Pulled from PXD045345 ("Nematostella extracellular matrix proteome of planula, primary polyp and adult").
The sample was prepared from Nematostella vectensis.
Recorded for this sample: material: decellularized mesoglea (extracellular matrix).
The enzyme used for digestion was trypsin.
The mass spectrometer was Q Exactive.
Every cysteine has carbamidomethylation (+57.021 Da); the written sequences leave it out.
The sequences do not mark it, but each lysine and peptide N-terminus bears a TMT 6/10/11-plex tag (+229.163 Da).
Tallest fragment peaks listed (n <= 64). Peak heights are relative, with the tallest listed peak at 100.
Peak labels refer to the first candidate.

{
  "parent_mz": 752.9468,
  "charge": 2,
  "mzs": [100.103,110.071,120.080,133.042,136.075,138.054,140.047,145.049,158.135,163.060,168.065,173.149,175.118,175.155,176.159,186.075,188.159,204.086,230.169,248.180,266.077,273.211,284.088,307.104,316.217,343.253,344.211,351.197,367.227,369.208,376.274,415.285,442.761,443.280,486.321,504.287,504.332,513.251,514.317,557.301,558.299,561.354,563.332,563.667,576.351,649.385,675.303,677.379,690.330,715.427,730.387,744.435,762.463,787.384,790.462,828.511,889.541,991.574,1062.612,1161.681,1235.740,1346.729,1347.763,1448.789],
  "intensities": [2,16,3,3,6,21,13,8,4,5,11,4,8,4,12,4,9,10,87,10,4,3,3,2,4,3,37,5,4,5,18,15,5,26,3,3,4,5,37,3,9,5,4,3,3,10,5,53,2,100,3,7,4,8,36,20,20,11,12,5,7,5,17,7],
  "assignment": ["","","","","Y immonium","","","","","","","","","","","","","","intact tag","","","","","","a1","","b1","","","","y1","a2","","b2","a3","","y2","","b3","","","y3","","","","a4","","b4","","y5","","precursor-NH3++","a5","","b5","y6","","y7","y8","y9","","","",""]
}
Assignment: NVAYLPGGQK, probability 99%
Modifications: only the fixed ones | Error: -1.6 ppm | Share of listed intensity explained: 64% | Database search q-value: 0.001 | Protein: Prohibitin (NEMVEDRAFT_v1g177481, A7RG85) | Organism: Nematostella vectensis